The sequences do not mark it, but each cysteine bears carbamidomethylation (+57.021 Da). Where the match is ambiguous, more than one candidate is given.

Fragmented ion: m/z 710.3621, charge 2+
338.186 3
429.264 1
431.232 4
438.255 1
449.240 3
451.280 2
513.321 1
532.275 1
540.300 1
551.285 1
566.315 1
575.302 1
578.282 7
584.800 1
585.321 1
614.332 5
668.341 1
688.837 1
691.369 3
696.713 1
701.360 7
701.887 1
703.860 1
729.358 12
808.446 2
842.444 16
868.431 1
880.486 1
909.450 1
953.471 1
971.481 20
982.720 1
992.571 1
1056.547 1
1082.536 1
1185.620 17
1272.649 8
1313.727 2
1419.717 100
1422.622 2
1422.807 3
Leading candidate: FSK(+86.04)EIDYIYR [0.90]
Modifications: hydroxyisobutyrylation on K3
Chemical formula: C67H98N14O20
Monoisotopic mass: 1418.7082 Da
Precursor mass error: +1.0 ppm
Source protein: Complex I assembly factor TIMMDC1, mitochondrial (Timmdc1, Q8BUY5)
Protein positions: 70-79
Measured neutral mass: 1418.710 Da
Order not shown by the fragments: Y7-I8, Y9-R10
Labelled peaks:
338.186  y2
431.232  b3-H2O
449.240  b3
578.282  b4
584.800  y8-NH3++
614.332  y4
691.369  b5
701.360  prec-H2O++
729.358  y5
842.444  y6
953.471  y7-H2O
971.481  y7
1082.536  b8
1185.620  y8
1272.649  y9
1419.717  prec

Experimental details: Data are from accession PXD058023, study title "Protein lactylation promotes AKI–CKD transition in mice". The sample comes from Mus musculus. Conditions of this sample: material: kidney. The peptides come from proteins digested with trypsin. What were the spectra measured on? timsTOF Pro. Fragment m/z values are singly charged equivalents where a charge could be assigned, and as recorded otherwise.